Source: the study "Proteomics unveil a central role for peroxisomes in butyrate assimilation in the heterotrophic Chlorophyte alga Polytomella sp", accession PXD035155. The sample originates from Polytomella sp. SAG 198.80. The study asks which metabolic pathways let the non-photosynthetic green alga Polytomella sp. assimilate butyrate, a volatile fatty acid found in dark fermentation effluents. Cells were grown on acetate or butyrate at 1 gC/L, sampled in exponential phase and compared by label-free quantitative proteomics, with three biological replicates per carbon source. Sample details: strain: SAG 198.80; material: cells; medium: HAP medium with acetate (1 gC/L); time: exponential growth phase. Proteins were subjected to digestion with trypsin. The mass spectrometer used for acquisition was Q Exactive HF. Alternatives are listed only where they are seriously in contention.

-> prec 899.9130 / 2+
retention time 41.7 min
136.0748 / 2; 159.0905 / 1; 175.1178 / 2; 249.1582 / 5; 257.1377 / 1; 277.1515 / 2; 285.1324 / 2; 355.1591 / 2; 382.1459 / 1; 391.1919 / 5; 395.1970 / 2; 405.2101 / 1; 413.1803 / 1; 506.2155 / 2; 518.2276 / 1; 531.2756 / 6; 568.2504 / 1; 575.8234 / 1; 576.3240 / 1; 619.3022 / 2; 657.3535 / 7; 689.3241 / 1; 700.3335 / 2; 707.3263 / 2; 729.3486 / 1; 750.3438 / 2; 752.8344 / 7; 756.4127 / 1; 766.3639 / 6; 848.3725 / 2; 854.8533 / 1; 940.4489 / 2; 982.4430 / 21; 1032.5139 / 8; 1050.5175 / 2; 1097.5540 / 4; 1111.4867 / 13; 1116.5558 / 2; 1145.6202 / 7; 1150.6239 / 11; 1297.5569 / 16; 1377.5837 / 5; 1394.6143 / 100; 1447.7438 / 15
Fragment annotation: y1 +R = 175.1178 | y3 +SE = 391.1919 | y4 +D = 506.2155 | y5 +I = 619.3022 | y6 +F = 766.3639 | y8 +SE = 982.4430 | y9 +E = 1111.4867 | y10 +W = 1297.5569 | y11 +P = 1394.6143 | b2 +YI = 277.1515 | b3 +Q = 405.2101 | y11-NH3 = 1377.5837 | y12-H2O²⁺ = 752.8344 | a2 = 249.1582 | int PWE = 413.1803 | Imm-Y = 136.0748 | Imm-W = 159.0905
Proposed peptide: YIQPWESEFIDSER
How sure: 0.99
Modifications: none | Chemical formula: C82H115N19O27 | Calculated mass: 1797.8210 Da | Share of listed intensity explained: 68% | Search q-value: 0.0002 | Source protein: MPN domain-containing protein (PPAR00522_LOCUS19706, A0A7S0VFW5) | Location: 196-209 | Measured neutral mass: 1797.811 Da | Residues whose order the peaks leave open: Y1-I2, S7-E8, S12-E13